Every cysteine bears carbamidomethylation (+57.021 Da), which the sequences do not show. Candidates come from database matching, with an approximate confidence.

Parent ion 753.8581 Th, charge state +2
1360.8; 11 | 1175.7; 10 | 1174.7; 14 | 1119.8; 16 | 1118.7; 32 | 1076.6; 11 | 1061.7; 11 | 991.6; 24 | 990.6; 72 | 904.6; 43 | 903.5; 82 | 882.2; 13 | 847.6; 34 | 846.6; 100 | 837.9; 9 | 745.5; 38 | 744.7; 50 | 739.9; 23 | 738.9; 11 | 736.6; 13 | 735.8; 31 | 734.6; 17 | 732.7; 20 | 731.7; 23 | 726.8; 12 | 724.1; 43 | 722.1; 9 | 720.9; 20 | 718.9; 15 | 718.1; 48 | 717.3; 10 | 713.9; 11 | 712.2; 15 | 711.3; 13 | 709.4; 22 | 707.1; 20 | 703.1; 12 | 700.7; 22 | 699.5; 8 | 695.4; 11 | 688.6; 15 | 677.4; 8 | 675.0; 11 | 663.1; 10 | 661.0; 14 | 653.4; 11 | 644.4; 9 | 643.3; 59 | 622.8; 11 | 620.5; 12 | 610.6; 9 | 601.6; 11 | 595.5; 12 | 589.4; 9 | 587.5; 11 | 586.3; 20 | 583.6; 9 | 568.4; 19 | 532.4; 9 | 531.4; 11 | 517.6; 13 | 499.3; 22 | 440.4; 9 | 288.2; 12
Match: TGETGASGPPGFTGE[Methyl]K
Probability correct: 0.70
Measured neutral mass: 1505.702 Da
Identified fragments: 846.6 y8; 903.5 y9; 990.6 y10; 643.3 b8-H2O; 744.7 prec-H2O^2; 904.6 y9 isotope; 847.6 y8 isotope; 1118.7 y12; 991.6 y10 isotope; 499.3 b6-H2O; 586.3 b7-H2O; 1119.8 y12 isotope; 288.2 b3; 595.5 y5; 1360.8 b15; 1061.7 y11; 675.0 y14^2; 531.4 y11^2; 644.4 b8-H2O isotope; 610.6 y13^2

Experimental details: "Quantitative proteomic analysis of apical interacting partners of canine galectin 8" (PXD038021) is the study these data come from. Sample species: Canis lupus familiaris. The sample: treatment: GST-galectin 8 pull-down; extract: apical biotinylation and two-step affinity purification. Peptides were produced with trypsin as the protease. Fragment spectra were generated by CID and measured on LTQ Orbitrap Elite. MS2 resolution: low (0.5 m/z tolerance).